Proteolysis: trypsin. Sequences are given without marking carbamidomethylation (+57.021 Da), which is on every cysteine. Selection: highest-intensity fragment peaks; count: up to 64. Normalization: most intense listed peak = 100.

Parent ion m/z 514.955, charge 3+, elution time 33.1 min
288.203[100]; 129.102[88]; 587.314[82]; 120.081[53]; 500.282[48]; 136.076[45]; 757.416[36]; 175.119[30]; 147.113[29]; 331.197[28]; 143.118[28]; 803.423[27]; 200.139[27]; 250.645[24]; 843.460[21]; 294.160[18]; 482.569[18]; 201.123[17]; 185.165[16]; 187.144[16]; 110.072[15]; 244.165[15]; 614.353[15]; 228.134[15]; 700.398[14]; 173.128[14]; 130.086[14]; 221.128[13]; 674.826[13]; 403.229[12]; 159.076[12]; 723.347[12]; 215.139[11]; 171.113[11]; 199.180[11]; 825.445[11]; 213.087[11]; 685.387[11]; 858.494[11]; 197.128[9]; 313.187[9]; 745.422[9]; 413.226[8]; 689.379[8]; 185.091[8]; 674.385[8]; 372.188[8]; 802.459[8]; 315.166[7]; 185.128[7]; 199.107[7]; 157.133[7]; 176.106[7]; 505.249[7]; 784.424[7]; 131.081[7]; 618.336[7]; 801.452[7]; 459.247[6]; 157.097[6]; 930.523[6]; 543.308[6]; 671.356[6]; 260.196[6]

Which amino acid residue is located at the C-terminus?
R, arginine.

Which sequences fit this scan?
AKETLAATGISPDIR
Confidence: 99%
Lower-ranked matches: none in contention

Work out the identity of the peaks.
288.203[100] y(2); 129.102[88] ?; 587.314[82] y(5); 120.081[53] ?; 500.282[48] y(4); 136.076[45] ?; 757.416[36] y(7); 175.119[30] y(1); 147.113[29] ?; 331.197[28] ?; 143.118[28] ?; 803.423[27] ?; 200.139[27] b(2); 250.645[24] y(4)^2; 843.460[21] b(9); 294.160[18] y(5)^2; 482.569[18] ?; 201.123[17] ?; 185.165[16] ?; 187.144[16] ?; 110.072[15] ?; 244.165[15] ?; 614.353[15] b(6); 228.134[15] ?; 700.398[14] y(6); 173.128[14] ?; 130.086[14] ?; 221.128[13] ?; 674.826[13] ?; 403.229[12] y(3); 159.076[12] ?; 723.347[12] ?; 215.139[11] ?; 171.113[11] ?; 199.180[11] ?; 825.445[11] b(9)-H2O; 213.087[11] ?; 685.387[11] b(7); 858.494[11] ?; 197.128[9] ?; 313.187[9] ?; 745.422[9] ?; 413.226[8] b(9)-H2O^2; 689.379[8] ?; 185.091[8] ?; 674.385[8] ?; 372.188[8] ?; 802.459[8] ?; 315.166[7] ?; 185.128[7] ?; 199.107[7] ?; 157.133[7] ?; 176.106[7] ?; 505.249[7] ?; 784.424[7] ?; 131.081[7] ?; 618.336[7] ?; 801.452[7] ?; 459.247[6] ?; 157.097[6] ?; 930.523[6] ?; 543.308[6] b(5); 671.356[6] ?; 260.196[6] ?

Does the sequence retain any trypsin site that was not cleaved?
1, namely after K2.

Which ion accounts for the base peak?
The peak at m/z 288.203 belongs to y(2), i.e. the last 2 residues (IR), charge 1+.